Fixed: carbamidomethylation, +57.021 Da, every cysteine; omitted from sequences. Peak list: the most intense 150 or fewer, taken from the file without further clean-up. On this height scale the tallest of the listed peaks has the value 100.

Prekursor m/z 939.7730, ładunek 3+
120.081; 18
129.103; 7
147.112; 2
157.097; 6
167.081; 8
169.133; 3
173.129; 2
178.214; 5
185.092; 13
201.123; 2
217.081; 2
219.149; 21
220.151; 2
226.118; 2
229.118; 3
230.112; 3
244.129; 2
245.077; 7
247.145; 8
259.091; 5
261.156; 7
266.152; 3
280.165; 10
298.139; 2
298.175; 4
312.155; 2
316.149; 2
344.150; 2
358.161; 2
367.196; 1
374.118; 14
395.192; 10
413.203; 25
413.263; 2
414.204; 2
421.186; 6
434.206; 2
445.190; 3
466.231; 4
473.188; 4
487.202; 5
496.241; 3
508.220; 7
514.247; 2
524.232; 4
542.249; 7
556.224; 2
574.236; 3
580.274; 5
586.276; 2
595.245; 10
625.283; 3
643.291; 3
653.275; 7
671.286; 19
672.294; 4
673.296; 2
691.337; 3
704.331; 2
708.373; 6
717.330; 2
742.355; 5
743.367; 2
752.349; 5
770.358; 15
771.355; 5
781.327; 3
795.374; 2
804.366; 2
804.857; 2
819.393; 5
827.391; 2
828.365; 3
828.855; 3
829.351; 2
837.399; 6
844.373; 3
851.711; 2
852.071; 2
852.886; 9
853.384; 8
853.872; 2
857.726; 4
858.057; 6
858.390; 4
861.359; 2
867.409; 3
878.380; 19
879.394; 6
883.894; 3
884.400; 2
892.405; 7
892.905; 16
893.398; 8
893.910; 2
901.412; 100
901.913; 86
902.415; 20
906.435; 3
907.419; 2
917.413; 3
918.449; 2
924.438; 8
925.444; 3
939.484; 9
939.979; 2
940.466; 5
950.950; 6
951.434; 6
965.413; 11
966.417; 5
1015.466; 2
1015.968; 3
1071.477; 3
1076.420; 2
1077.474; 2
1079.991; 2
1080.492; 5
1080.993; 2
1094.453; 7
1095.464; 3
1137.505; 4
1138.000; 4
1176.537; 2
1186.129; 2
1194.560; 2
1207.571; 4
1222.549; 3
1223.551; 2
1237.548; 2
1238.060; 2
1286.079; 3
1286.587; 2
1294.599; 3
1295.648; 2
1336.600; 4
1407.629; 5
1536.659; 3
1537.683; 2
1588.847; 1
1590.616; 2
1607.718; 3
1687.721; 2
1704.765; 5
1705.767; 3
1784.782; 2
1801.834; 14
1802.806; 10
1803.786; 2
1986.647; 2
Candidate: VFPSLDEEVPPAEANKESPWSSCNK
Estimated probability: 99%
PTMs: only the fixed ones
Calculated mass: 2816.2963 Da
Precursor error: +0.3 ppm
Bond coverage: 22 of 24
Order taken from the database: V1-F2, S4-L5
Fragment assignments: 120.081 imm(F); 129.103 y1-H2O; 147.112 y1; 157.097 PS-CO internal; 167.081 PS-H2O internal; 173.129 SL-CO internal; 185.092 PS internal; 201.123 SL internal; 217.081 ES internal; 219.149 a2; 220.151 a2 13C; 229.118 LD internal; 244.129 y2-NH3; 245.077 DE internal; 247.145 b2; 259.091 EE internal; 261.156 y2; 266.152 PPA internal; 280.165 PSL-H2O internal; 298.139 PAE internal; 298.175 PSL internal; 316.149 SLD internal; 358.161 LDE internal; 374.118 DEE internal; 395.192 PPAE internal; 413.203 PSLD internal; 414.204 PSLD internal 13C; 421.186 y3; 445.190 SLDE internal; 466.231 PPAEA internal; 473.188 DEEV internal; 487.202 LDEE internal; 508.220 y4; 542.249 PSLDE internal; 580.274 PPAEAN internal; 595.245 y5; 671.286 PSLDEE internal; 672.294 PSLDEE internal 13C; 673.296 PSLDEE internal 13C2; 704.331 y12++; 770.358 b7-H2O; 771.355 b7-H2O 13C; 781.327 y6; 804.366 y14++; 844.373 y15-NH3++; 852.886 y15++; 853.384 y15++ 13C; 857.726 y23+++; 858.057 y23+++ 13C; 858.390 y23+++ 13C2; 861.359 y7-NH3; 878.380 y7; 892.405 y16-H2O++; 892.905 y16-NH3++; 901.412 y16++; 901.913 y16++ 13C; 902.415 y16++ 13C2; 917.413 b8; 918.449 b17-NH3++; 950.950 y17++; 965.413 y8; 966.417 y8 13C; 1015.466 y18++; 1015.968 y18++ 13C; 1071.477 y19-NH3++; 1079.991 y19++; 1080.492 y19++ 13C; 1080.993 y19++ 13C2; 1094.453 y9; 1095.464 y9 13C; 1137.505 y20++; 1138.000 y20++ 13C; 1222.549 y10; 1223.551 y10 13C; 1237.548 y22++; 1238.060 y22++ 13C; 1286.079 y23++; 1286.587 y23++ 13C; 1336.600 y11; 1407.629 y12; 1536.659 y13; 1607.718 y14; 1687.721 y15-NH3; 1704.765 y15; 1705.767 y15 13C; 1784.782 y16-NH3; 1801.834 y16

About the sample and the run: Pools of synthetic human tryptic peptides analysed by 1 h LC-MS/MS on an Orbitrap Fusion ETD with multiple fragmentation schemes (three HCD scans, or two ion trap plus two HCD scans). Experimental condition: run type: standard. The peptide ions were fragmented by HCD. Material: synthetic peptides.